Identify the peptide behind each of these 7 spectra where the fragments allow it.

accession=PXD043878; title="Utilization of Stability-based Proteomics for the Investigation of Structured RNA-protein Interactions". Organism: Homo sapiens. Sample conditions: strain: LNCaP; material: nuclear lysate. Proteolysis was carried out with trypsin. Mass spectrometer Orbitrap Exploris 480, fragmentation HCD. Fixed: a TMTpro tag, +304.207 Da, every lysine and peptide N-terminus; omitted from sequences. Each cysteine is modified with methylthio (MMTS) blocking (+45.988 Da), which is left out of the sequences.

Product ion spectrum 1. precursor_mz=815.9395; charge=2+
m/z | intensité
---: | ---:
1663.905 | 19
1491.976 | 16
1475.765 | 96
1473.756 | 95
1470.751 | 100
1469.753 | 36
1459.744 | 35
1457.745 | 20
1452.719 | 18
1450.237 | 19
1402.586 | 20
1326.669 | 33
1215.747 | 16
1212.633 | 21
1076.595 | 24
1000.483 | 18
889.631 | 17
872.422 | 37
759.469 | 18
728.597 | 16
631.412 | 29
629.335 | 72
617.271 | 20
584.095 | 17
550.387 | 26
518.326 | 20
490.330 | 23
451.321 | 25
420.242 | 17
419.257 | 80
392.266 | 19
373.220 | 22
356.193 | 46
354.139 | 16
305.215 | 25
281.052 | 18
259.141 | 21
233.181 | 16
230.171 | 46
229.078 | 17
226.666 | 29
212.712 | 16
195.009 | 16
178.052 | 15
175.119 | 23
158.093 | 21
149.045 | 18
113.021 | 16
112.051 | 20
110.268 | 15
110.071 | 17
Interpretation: NVLQGGEGQAPTR
Estimated confidence: 99%
Not ruled out: none close
Matched intensity: 33%
Measured neutral mass: 1629.864 Da
Termini: one end was not made by the enzyme
Annotation: y1-NH3 (158.093), y1 (175.119), y2-NH3 (259.141), whole tag (305.215), y3-NH3 (356.193), y3 (373.220), b1 (419.257), a2 (490.330), b2 (518.326), y6 (629.335), b3 (631.412), b4 (759.469), y9 (872.422), y10 (1000.483), y12 (1212.633)

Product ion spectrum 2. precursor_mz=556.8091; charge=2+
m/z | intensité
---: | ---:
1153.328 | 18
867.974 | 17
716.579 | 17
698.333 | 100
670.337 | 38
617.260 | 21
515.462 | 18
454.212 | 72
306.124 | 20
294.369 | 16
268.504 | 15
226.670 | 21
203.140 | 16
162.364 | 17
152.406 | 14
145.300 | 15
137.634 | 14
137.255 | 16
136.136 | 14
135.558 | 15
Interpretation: CPFIVAL
Estimated confidence: 75%
Not ruled out: other, probability 25%
Measured neutral mass: 1111.604 Da
Annotation: y2 (203.140), b1 (454.212), a3 (670.337), b3 (698.333)

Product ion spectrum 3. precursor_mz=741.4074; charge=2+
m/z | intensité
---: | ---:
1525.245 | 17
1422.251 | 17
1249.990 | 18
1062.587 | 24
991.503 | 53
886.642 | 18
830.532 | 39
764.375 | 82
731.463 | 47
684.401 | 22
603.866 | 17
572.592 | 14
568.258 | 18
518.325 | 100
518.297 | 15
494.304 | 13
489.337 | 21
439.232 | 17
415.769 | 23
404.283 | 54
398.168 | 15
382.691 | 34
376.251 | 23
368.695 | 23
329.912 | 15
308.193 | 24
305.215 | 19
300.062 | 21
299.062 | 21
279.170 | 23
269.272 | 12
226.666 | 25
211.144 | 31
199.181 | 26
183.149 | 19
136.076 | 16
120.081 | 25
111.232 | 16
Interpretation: VNPCIGGVILF
Estimated confidence: 99%
Not ruled out: none close
Matched intensity: 35%
Measured neutral mass: 1480.800 Da
Termini: one end was not made by the enzyme
Annotation: imm(F) (120.081), y2 (279.170), whole tag (305.215), b1 (404.283), b2 (518.325), b4 (764.375), b7 (991.503)

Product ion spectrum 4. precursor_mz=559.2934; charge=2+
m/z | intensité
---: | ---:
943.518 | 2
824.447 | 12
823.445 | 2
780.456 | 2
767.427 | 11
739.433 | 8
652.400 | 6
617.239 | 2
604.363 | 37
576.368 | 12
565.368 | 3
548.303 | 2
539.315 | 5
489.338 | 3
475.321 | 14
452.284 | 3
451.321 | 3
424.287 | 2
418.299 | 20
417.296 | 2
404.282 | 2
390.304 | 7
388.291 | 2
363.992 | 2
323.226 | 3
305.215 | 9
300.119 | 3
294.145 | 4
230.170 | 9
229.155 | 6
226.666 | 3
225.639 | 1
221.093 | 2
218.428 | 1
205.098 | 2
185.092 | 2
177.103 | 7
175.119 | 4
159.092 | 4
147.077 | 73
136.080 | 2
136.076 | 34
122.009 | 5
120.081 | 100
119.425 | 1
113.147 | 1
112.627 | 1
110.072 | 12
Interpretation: LGEYGFQ
Estimated confidence: 95%
Not ruled out: none close
Matched intensity: 78%
Measured neutral mass: 1116.572 Da
Termini: one end was not made by the enzyme
Annotation: imm(F) (120.081), imm(Y) (136.076), y1 (147.077), int. GF-CO (177.103), int. GF (205.098), int. YG (221.093), y2 (294.145), whole tag (305.215), a1 (390.304), b1 (418.299), b2 (475.321), a3 (576.368), b3 (604.363), a4 (739.433), b4 (767.427), b5 (824.447)

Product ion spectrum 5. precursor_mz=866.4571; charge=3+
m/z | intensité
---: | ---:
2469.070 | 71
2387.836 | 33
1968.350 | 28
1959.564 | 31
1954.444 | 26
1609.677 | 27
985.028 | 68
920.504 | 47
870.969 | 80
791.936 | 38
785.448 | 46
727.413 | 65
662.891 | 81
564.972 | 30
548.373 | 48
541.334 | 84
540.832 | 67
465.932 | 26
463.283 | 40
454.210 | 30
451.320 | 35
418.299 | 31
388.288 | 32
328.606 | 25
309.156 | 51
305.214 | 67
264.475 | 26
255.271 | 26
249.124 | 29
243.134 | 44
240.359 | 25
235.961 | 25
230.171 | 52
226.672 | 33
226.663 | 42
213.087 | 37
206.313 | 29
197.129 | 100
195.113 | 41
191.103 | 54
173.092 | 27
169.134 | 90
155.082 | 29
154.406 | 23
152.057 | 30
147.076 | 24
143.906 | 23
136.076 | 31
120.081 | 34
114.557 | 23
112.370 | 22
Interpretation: VEDKPFEETGVEPVLETA
Estimated confidence: 90%
Not ruled out: none close
Matched intensity: 33%
Measured neutral mass: 2596.349 Da
Termini: one end was not made by the enzyme
Annotation: imm(F) (120.081), y2-H2O (173.092), y2 (191.103), whole tag (305.214), b4++ (540.832), b4++ isotope (541.334), b6++ (662.891), b7++ (727.413), b8++ (791.936), b10++ (870.969), b11++ (920.504), b12++ (985.028)

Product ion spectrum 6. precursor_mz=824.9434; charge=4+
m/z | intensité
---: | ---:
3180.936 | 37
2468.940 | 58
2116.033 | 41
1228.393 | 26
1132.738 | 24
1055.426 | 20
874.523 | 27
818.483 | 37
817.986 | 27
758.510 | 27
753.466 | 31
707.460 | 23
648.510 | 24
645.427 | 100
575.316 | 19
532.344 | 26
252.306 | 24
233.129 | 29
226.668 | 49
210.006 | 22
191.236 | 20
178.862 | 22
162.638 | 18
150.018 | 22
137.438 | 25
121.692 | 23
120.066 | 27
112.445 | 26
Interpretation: NIILEEGKEILVGDVGQTVDDPYAT
Estimated confidence: 90%
Not ruled out: none close
Matched intensity: 35%
Measured neutral mass: 3295.744 Da
Termini: one end was not made by the enzyme
Annotation: y1 (120.066), b2 (532.344), b3 (645.427), b8++ (753.466), b4 (758.510), b9++ (817.986), b9++ isotope (818.483), b10++ (874.523)

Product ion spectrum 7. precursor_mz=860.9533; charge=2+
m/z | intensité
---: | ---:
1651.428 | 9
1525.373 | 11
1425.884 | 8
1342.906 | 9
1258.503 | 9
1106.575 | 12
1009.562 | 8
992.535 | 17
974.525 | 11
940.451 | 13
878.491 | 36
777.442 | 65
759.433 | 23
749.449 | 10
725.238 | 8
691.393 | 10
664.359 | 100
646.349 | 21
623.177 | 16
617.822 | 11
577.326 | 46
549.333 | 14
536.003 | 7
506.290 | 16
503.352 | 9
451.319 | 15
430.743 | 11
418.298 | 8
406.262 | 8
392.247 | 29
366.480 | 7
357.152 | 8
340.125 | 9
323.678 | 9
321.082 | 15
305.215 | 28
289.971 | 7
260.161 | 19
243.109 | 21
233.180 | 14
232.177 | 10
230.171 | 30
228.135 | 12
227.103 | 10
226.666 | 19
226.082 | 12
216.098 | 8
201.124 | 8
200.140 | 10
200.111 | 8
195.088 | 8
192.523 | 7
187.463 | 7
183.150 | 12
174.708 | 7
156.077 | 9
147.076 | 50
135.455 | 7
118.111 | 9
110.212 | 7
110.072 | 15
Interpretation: SNASLTNNQNLIQ
Estimated confidence: 99%
Not ruled out: none close
Matched intensity: 58%
Measured neutral mass: 1719.892 Da
Termini: one end was not made by the enzyme
Annotation: y1 (147.076), int. NL-CO (200.140), int. SL (201.124), int. TN (216.098), int. NL (228.135), int. NQ (243.109), y2 (260.161), whole tag (305.215), int. NNQ (357.152), b1 (392.247), b2 (506.290), a3 (549.333), b3 (577.326), b4-H2O (646.349), b4 (664.359), a5 (749.449), b5-H2O (759.433), b5 (777.442), b6 (878.491), b7-H2O (974.525), b7 (992.535), b8 (1106.575)